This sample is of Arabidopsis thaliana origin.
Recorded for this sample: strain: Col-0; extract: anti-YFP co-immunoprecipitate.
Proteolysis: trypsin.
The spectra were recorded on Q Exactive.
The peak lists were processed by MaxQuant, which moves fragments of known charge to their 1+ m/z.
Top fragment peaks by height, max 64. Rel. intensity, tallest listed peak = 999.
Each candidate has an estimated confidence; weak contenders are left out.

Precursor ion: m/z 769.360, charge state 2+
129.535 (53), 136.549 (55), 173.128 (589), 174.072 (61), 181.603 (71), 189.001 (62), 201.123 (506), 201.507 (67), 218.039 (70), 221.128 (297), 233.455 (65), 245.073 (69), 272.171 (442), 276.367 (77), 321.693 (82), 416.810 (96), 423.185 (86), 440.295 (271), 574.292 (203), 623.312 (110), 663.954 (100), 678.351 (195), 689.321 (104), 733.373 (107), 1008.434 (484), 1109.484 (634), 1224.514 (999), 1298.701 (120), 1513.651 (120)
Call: SLLDTGDFDGANQGK - very likely
Modified residues: none
Calculated mass: 1536.7056 Da
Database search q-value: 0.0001
Precursor neutral mass: 1536.705 Da
Annotation: {"1224.514": "y12+", "1109.484": "y11+", "173.128": "a2+", "201.123": "b2+", "1008.434": "y10+", "574.292": "y6+", "689.321": "y7+"}